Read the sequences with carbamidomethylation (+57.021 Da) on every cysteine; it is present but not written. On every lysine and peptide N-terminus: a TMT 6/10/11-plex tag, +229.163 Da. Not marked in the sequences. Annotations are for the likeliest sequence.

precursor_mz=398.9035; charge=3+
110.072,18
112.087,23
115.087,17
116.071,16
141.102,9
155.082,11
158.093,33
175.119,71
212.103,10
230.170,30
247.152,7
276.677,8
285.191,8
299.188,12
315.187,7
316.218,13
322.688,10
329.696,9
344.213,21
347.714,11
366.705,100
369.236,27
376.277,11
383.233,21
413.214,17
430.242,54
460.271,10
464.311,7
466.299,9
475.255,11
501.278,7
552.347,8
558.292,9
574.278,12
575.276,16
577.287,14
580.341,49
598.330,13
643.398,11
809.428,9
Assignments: imm(R-NH3) at 112.087 | internal-PG at 155.082 | y1-NH3 at 158.093 | y1 at 175.119 | internal-PN at 212.103 | intact tag at 230.170 | b3++ at 299.188 | b4++ at 347.714 | b5++ at 383.233 | y4-NH3 at 413.214 | y4 at 430.242 | b7++ at 460.271 | b2-NH3 at 466.299 | y5 at 501.278 | b3-NH3 at 580.341 | y6 at 598.330 | y8 at 809.428
Shortlist:
1) RPNPAPGTR - confident, 99%
Mods: only the fixed ones; Chemical formula: C48[13C]4H88N17[15N]O14; Share of listed intensity explained: 52%; Observed mass: 1193.689 Da; Residues the ladder does not order: P2-N3, P6-G7

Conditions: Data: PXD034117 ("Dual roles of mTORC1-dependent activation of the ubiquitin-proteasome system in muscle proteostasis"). Source organism: Mus musculus. Experimental condition: material: skeletal muscle. Cleavage enzyme: trypsin. Analysis was carried out on Q Exactive HF.